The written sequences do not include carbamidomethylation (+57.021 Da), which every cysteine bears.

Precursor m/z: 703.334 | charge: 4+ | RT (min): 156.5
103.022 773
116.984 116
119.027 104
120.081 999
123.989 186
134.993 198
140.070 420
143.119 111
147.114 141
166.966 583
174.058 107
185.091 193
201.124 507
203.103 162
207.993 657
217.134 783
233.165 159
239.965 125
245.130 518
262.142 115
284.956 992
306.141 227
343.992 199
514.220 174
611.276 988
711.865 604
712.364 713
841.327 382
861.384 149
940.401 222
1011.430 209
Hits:
- ETPFLEVITHELQDFAVDDPHDDK [90%]
Molecular formula: C125H184N30O44 | Monoisotopic mass: 2809.3083 Da | Bonds covered: 7 of 23 | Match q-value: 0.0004 | Protein: Ribosome quality control complex subunit NEMF (NEMF, O60524) | Position in protein: 942-965 | Precursor neutral mass: 2809.307 Da | Order not fixed by the main ion series: E1-F15, H21-D22
Marked peaks: 120.081 (imm F), 147.114 (y1), 203.103 (a2), 262.142 (y2), 306.141 (y5(2+)), 514.220 (y4), 611.276 (y5), 841.327 (y7), 940.401 (y8), 1011.430 (y9)

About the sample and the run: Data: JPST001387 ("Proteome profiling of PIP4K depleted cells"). Biological source: Homo sapiens. Sample conditions: strain: U2OS; material: cells. The protease used was trypsin. The instrument was Q Exactive.